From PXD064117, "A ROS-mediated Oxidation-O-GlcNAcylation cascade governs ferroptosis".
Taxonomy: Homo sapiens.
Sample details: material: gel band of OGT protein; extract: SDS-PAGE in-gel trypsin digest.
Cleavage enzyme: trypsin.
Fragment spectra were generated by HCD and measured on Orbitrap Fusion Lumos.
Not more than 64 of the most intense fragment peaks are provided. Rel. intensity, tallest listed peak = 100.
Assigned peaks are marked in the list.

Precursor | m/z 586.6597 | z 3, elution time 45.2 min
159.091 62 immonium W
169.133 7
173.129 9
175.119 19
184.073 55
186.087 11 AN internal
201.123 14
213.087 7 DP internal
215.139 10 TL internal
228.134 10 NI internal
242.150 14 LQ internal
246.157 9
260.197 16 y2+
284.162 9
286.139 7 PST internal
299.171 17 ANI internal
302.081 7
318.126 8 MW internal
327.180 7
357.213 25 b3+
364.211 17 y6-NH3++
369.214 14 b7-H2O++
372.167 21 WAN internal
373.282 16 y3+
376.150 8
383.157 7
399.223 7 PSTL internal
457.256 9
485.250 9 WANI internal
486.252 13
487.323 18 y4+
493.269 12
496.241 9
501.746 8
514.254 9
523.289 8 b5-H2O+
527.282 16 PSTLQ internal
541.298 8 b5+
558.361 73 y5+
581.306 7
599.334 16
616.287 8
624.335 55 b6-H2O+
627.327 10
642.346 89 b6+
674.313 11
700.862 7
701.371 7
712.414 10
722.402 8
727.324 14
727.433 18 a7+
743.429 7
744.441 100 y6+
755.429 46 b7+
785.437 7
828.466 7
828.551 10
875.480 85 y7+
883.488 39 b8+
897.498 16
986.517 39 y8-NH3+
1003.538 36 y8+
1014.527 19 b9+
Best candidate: KIDPSTLQMWANILK (confident, 99%)
PTMs: none
Molecular formula: C80H132N20O22S
Monoisotopic mass: 1756.9546 Da
Precursor error: +1.5 ppm
Explained intensity: 72%
Cleavages seen: 10 of 14
Taxon: Homo sapiens
Observed mass: 1756.957 Da
Peptide ends: one end was not made by the enzyme
Order taken from the database: K1-D3, P4-S5, L14-K15